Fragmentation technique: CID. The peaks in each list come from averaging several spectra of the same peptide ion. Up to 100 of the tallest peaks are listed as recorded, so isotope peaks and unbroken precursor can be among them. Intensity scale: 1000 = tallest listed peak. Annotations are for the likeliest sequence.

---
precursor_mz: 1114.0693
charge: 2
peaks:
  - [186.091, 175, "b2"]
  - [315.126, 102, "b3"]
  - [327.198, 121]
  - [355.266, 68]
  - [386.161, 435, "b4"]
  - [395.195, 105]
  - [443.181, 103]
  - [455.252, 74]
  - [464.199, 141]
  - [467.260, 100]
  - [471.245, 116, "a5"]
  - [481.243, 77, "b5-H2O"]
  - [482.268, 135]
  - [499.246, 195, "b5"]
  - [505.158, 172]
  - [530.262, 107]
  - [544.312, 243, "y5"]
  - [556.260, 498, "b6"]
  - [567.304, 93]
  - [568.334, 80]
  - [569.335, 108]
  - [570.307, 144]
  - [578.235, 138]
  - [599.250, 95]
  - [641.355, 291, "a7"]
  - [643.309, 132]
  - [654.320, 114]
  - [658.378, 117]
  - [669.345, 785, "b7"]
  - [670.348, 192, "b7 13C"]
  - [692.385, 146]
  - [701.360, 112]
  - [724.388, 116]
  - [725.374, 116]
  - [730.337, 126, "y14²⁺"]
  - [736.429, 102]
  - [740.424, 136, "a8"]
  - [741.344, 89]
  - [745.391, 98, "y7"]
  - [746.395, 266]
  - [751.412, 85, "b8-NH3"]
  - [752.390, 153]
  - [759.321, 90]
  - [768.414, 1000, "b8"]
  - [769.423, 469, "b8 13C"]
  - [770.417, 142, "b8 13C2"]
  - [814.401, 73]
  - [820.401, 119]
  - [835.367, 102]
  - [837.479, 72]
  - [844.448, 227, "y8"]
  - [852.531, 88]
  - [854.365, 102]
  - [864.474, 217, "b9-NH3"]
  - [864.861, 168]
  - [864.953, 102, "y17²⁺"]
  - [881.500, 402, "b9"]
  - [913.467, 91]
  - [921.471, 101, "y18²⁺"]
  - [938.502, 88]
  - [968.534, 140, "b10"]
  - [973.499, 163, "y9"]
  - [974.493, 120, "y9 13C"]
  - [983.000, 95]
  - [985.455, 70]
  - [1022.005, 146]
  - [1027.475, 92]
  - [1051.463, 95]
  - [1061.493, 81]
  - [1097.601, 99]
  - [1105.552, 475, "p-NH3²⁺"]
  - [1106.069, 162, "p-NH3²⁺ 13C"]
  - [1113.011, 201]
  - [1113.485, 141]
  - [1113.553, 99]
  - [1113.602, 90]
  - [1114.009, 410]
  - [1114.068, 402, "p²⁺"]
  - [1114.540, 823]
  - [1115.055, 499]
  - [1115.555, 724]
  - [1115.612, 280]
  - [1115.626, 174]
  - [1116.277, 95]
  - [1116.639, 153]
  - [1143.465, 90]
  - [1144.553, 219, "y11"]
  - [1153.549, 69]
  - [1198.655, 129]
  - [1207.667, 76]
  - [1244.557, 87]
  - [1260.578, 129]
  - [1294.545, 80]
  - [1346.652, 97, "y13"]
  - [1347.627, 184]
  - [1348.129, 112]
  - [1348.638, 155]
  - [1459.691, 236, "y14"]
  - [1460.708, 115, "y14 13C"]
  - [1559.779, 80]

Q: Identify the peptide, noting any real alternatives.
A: NAEAIGLVISDGNEVSNQLGAR (prob. 99%)

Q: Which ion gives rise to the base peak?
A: The ion observed at m/z 768.414 is b8. It represents the first 8 residues (NAEAIGLV), charge 1+.

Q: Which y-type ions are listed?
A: y5, y7, y8, y9, y11, y13, y14, y17 and y18.

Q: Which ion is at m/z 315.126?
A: mz=315.126; ion=b3; description=the first 3 residues (NAE), charge 1+

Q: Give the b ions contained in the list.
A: b2, b3, b4, b5, b6, b7, b8, b9 and b10.